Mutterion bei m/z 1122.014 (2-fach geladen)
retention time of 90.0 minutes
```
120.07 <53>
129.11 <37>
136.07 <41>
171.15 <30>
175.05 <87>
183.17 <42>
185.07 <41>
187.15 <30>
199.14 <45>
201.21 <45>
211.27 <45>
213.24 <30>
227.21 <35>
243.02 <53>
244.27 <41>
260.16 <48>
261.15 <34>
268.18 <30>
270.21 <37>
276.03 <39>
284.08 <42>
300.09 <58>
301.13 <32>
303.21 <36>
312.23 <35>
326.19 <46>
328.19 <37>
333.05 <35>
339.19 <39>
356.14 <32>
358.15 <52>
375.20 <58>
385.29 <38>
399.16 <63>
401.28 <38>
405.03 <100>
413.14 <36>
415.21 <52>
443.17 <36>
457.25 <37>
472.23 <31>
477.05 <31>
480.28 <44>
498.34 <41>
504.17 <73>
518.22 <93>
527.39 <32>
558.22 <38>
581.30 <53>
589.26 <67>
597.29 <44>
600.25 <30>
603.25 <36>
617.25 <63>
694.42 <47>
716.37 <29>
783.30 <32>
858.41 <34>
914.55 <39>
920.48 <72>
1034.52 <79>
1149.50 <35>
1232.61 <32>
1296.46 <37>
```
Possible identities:
  VC[Carbamidomethyl]DELVAC[Carbamidomethyl]FDNPELTFSAR (confidence 99%)
Modifications: carbamidomethylation on C2 and carbamidomethylation on C8; Molecular formula: C96H147N25O33S2; Theoretical neutral mass: 2242.0035 Da; Intensity explained: 28%; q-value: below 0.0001; Order not fixed by the main ion series: V1-C2, A7-F9, P12-E13, S17-A18
Fragment ions: y1 at 175.05, y9 at 1034.52, b4 at 504.17, y8 at 920.48, b5 at 617.25, b3 at 375.20, imm(F) at 120.07, y5 at 581.30, b2 at 260.16, y6 at 694.42, y4 at 480.28, y3 at 333.05, y10 at 1149.50, b5-NH3 at 600.25, b6 at 716.37

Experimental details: Organism(s): Salmonella phage SPN3US. Sample conditions: material: cells; medium: M9CA medium with glucose. Protein digestion was performed with trypsin. Analysis was carried out on Orbitrap Fusion Lumos. Fragments were measured at unit resolution, so match them within 0.5 m/z.